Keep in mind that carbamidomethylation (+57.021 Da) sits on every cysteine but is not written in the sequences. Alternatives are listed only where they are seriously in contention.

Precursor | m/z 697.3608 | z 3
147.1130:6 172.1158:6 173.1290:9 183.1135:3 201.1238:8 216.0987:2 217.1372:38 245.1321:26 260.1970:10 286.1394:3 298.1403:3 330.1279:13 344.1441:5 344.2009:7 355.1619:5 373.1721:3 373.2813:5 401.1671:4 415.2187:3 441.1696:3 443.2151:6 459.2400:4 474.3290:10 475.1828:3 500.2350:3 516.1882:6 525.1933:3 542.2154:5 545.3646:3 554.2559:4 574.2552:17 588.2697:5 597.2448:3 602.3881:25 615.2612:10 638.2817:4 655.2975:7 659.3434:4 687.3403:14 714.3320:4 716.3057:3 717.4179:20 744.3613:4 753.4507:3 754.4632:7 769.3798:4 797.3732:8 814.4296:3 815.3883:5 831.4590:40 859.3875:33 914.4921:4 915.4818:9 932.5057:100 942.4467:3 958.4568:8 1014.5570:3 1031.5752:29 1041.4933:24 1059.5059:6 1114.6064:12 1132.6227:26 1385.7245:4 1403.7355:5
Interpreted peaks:
- y1, 147.1130
- VT-CO internal, 173.1290
- VT-H2O internal, 183.1135
- VT internal, 201.1238
- TN internal, 216.0987
- a2, 217.1372
- b2, 245.1321
- y2, 260.1970
- DIG internal, 286.1394
- VDD internal, 330.1279
- DDI internal, 344.1441
- b3, 344.2009
- GDVT internal, 373.1721
- y3, 373.2813
- DDIG internal, 401.1671
- DVTV internal, 415.2187
- LVDD internal, 443.2151
- y4, 474.3290
- y5, 545.3646
- b5, 574.2552
- y6, 602.3881
- a6, 659.3434
- b6, 687.3403
- y7, 717.4179
- b7, 744.3613
- y8-NH3, 814.4296
- y8, 831.4590
- b8, 859.3875
- y9-H2O, 914.4921
- y9-NH3, 915.4818
- y9, 932.5057
- b9, 958.4568
- y10-NH3, 1014.5570
- y10, 1031.5752
- b10-H2O, 1041.4933
- b10, 1059.5059
- y11-H2O, 1114.6064
- y11, 1132.6227
- y14-H2O, 1385.7245
- y14, 1403.7355
Best candidate: MLVDDIGDVTVTNDGATILK
Conf.: 0.99
Molecular formula: C89H152N22O33S
Explained intensity: 84%
Bonds covered: 17 of 19
Precursor neutral mass: 2089.061 Da
Order not fixed by the main ion series: M1-L2

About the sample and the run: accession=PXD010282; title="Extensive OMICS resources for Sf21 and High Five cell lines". Species in the dataset: Spodoptera frugiperda and Trichoplusia ni. Conditions of this sample: strain: High Five; material: cells; extract: tryptic peptides, high pH reversed-phase prefractionated; method: MaxQuant Andromeda peak list, HCD FTMS. Digest: trypsin. Processing: isotope clusters collapsed and converted to charge 1; other peaks left as measured.